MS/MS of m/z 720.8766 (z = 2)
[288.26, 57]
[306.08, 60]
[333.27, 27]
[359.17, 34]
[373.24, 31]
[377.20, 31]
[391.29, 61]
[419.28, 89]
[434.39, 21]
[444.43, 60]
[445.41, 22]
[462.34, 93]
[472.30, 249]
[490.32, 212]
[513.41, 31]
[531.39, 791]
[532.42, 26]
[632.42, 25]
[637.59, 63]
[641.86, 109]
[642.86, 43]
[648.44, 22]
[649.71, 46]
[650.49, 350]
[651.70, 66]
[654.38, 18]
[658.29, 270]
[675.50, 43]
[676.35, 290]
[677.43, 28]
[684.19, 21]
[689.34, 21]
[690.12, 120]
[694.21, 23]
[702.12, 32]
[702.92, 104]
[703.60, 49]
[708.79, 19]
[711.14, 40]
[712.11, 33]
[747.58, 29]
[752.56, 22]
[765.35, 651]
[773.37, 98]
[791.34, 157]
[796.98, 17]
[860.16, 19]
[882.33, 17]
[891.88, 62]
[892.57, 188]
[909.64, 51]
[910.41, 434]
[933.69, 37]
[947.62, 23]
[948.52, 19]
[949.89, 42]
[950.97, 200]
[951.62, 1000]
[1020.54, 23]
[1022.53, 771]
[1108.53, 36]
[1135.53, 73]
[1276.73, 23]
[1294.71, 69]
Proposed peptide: GTFIAWDLPTGEK(+6.02), high, 98%
Mass error: -0.4 ppm
Bond coverage: 6 of 12
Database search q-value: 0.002
Stretches of unproven order: G1-T2, L8-K13
Fragment ions:
[288.26, 57] b(3)-H2O
[306.08, 60] b(3)
[333.27, 27] none
[359.17, 34] none
[373.24, 31] none
[377.20, 31] none
[391.29, 61] a(4)
[419.28, 89] b(4)
[434.39, 21] none
[444.43, 60] none
[445.41, 22] none
[462.34, 93] a(5)
[472.30, 249] b(5)-H2O
[490.32, 212] b(5)
[513.41, 31] none
[531.39, 791] none
[532.42, 26] none
[632.42, 25] y(6)-H2O
[637.59, 63] none
[641.86, 109] y(11)^2
[642.86, 43] none
[648.44, 22] a(6)
[649.71, 46] none
[650.49, 350] y(6)
[651.70, 66] none
[654.38, 18] none
[658.29, 270] b(6)-H2O
[675.50, 43] none
[676.35, 290] b(6)
[677.43, 28] b(6)+i
[684.19, 21] none
[689.34, 21] none
[690.12, 120] none
[694.21, 23] none
[702.12, 32] none
[702.92, 104] none
[703.60, 49] none
[708.79, 19] none
[711.14, 40] none
[712.11, 33] none
[747.58, 29] none
[752.56, 22] none
[765.35, 651] y(7)
[773.37, 98] b(7)-H2O
[791.34, 157] b(7)
[796.98, 17] none
[860.16, 19] none
[882.33, 17] none
[891.88, 62] none
[892.57, 188] none
[909.64, 51] none
[910.41, 434] none
[933.69, 37] none
[947.62, 23] none
[948.52, 19] none
[949.89, 42] none
[950.97, 200] none
[951.62, 1000] y(8)
[1020.54, 23] none
[1022.53, 771] y(9)
[1108.53, 36] none
[1135.53, 73] y(10)
[1276.73, 23] none
[1294.71, 69] none

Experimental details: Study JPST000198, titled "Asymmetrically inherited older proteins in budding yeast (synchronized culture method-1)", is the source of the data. Sample organism: Saccharomyces cerevisiae. Experimental condition: material: mother cells; treatment: alpha-factor synchronization; time: one cell cycle after G1 release; fraction: fraction 4. enzyme=trypsin. Instrument | LTQ Orbitrap. Fragment m/z values are accurate only to about 0.5.